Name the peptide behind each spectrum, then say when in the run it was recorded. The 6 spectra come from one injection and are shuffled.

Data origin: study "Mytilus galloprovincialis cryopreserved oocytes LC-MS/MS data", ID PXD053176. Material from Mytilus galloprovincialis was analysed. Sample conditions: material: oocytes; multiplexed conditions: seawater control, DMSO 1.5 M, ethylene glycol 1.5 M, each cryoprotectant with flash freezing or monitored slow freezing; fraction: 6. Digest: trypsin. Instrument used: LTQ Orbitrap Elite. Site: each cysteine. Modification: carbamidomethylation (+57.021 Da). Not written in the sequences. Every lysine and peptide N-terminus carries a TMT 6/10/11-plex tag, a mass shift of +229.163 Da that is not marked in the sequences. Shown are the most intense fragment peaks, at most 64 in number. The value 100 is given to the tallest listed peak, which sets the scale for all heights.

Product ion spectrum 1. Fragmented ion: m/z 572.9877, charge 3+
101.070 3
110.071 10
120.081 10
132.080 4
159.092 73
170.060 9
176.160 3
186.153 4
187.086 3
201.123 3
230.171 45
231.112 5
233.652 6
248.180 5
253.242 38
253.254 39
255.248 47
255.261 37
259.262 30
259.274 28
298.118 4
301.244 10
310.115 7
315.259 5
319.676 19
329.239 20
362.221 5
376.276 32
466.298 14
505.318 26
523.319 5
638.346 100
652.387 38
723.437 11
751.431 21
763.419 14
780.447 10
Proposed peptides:
1. VHGDIWQFEK: 0.99
Ions assigned: 101.07 = immonium Q; 110.07 = immonium H; 120.08 = immonium F; 159.09 = immonium W; 230.17 = whole tag; 233.65 = b2(2+); 301.24 = a1; 310.12 = HGD internal; 319.68 = b4(2+); 329.24 = b1; 376.28 = y1; 466.30 = b2; 505.32 = y2; 523.32 = b3; 638.35 = b4; 652.39 = y3; 723.44 = a5; 751.43 = b5; 763.42 = y4-NH3; 780.45 = y4
RT: 113.8 min

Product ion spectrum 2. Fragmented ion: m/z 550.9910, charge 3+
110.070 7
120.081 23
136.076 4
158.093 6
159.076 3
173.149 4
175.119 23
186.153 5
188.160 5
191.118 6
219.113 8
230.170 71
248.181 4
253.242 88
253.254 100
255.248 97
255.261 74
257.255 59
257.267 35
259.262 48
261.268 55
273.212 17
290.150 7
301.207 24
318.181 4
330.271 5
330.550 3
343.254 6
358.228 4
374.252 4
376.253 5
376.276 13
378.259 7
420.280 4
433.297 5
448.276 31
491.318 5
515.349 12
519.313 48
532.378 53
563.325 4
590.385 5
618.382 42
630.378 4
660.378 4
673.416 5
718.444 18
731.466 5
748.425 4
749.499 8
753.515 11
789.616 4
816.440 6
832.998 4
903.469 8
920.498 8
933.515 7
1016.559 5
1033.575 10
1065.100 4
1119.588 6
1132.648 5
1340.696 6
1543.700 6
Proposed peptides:
1. AFAVLSDADKR: 0.99
Ions assigned: 120.08 = immonium F; 158.09 = y1-NH3; 175.12 = y1; 230.17 = whole tag; 273.21 = a1; 301.21 = b1; 318.18 = FAV internal; 420.28 = a2; 448.28 = b2; 491.32 = a3; 515.35 = y2-NH3; 519.31 = b3; 532.38 = y2; 590.39 = a4; 618.38 = b4; 630.38 = y3-NH3; 718.44 = y4; 731.47 = b5; 816.44 = y5-NH3; 903.47 = y6-NH3; 920.50 = y6; 933.52 = b7; 1016.56 = y7-NH3; 1033.58 = y7; 1119.59 = b9; 1132.65 = y8
RT: 103.3 min

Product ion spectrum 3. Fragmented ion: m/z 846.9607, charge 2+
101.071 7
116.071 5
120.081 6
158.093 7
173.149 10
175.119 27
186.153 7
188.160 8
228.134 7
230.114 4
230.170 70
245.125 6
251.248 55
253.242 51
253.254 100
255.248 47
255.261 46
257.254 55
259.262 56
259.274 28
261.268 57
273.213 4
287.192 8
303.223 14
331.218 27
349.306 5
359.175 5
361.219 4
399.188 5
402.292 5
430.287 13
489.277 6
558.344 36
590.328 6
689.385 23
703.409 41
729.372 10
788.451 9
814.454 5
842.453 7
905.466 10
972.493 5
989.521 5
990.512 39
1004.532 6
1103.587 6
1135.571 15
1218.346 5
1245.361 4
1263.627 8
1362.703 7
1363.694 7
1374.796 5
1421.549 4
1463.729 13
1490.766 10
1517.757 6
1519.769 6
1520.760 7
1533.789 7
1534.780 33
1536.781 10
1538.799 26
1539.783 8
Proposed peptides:
1. TVQMVSDLTQVSR: 0.99
Ions assigned: 101.07 = immonium Q; 158.09 = y1-NH3; 175.12 = y1; 230.17 = whole tag; 245.13 = y2-NH3; 303.22 = a1; 331.22 = b1; 359.18 = VQM internal; 361.22 = y3; 402.29 = a2; 430.29 = b2; 489.28 = y4; 558.34 = b3; 590.33 = y5; 689.39 = b4; 703.41 = y6; 788.45 = b5; 905.47 = y8; 972.49 = b7-H2O; 990.51 = b7; 1004.53 = y9; 1103.59 = b8; 1135.57 = y10; 1263.63 = y11; 1362.70 = y12
RT: 122.1 min

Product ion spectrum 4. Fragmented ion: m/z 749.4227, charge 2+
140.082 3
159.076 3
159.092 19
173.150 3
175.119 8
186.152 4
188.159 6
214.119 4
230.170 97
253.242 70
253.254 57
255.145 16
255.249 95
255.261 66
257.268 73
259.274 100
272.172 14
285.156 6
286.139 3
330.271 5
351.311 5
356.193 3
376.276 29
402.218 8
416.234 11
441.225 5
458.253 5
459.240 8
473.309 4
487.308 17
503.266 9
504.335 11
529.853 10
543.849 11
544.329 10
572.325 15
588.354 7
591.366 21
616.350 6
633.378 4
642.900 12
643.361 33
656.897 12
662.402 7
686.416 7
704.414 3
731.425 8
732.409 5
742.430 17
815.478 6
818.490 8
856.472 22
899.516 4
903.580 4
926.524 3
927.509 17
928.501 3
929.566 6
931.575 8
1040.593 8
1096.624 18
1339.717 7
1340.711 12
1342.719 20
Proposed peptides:
1. GDGIAVNALWPR: 0.99
Ions assigned: 159.09 = immonium W; 175.12 = y1; 230.17 = whole tag; 255.15 = y2-NH3; 272.17 = y2; 402.22 = b2; 441.23 = b3-H2O; 458.25 = y3; 459.24 = b3; 544.33 = a4; 572.33 = b4; 643.36 = b5; 742.43 = b6; 856.47 = b7; 899.52 = a8; 926.52 = y8; 927.51 = b8; 1040.59 = b9; 1096.62 = y10
RT: 135.3 min

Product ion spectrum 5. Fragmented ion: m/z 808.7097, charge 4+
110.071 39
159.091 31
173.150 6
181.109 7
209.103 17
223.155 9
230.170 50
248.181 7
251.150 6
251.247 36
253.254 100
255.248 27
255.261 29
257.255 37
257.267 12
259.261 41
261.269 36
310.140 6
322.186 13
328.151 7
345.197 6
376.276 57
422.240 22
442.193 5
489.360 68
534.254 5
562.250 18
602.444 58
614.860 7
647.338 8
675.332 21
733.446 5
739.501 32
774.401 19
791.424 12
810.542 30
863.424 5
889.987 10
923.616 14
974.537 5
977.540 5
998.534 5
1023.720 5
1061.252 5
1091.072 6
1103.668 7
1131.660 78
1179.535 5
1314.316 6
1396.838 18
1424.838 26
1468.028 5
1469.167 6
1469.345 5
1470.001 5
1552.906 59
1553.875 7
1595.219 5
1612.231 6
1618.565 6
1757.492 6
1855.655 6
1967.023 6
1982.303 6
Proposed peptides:
1. DGCIVKPPVQPETNWEIAHLIK: 0.99
Ions assigned: 110.07 = immonium H; 159.09 = immonium W; 181.11 = AH-CO internal; 209.10 = AH internal; 223.16 = HL-CO internal; 230.17 = whole tag; 251.15 = HL internal; 310.14 = PET-H2O internal; 322.19 = IAH internal; 328.15 = PET internal; 345.20 = b1; 376.28 = y1; 422.24 = PPVQ internal; 442.19 = PETN internal; 489.36 = y2; 534.25 = a3; 562.25 = b3; 602.44 = y3; 614.86 = b7(2+); 647.34 = a4; 675.33 = b4; 739.50 = y4; 774.40 = b5; 810.54 = y5; 923.62 = y6; 1103.67 = a6; 1131.66 = b6; 1396.84 = a9; 1424.84 = b9
RT: 140.5 min

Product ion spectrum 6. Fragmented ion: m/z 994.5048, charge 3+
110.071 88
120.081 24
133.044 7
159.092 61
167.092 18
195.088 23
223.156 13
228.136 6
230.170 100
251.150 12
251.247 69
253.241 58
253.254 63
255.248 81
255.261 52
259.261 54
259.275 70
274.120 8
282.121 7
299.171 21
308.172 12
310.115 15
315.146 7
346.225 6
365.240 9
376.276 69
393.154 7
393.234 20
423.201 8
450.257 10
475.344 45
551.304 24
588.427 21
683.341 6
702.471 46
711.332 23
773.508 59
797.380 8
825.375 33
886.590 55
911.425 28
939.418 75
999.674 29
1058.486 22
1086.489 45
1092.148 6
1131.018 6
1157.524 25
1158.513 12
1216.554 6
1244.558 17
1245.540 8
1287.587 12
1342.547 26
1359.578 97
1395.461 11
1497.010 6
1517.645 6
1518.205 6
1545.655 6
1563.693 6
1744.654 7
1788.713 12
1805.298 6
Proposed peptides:
1. YGTCNNFASDWQDGHLLANLVK: 0.99
Ions assigned: 110.07 = immonium H; 120.08 = immonium F; 133.04 = immonium C(cam); 159.09 = immonium W; 167.09 = GH-CO internal; 195.09 = GH internal; 223.16 = HL-CO internal; 228.14 = NL internal; 230.17 = whole tag; 251.15 = HL internal; 299.17 = LAN internal; 308.17 = GHL internal; 310.12 = DGH internal; 315.15 = WQ internal; 365.24 = a1; 376.28 = y1; 393.23 = b1; 423.20 = DGHL internal; 450.26 = b2; 475.34 = y2; 551.30 = b3; 588.43 = y3; 683.34 = a4; 702.47 = y4; 711.33 = b4; 773.51 = y5; 797.38 = a5; 825.38 = b5; 886.59 = y6; 911.43 = a6; 939.42 = b6; 999.67 = y7; 1058.49 = a7; 1086.49 = b7; 1157.52 = b8; 1216.55 = a9; 1244.56 = b9; 1342.55 = b10-NH3; 1359.58 = b10; 1545.66 = b11
RT: 160.5 min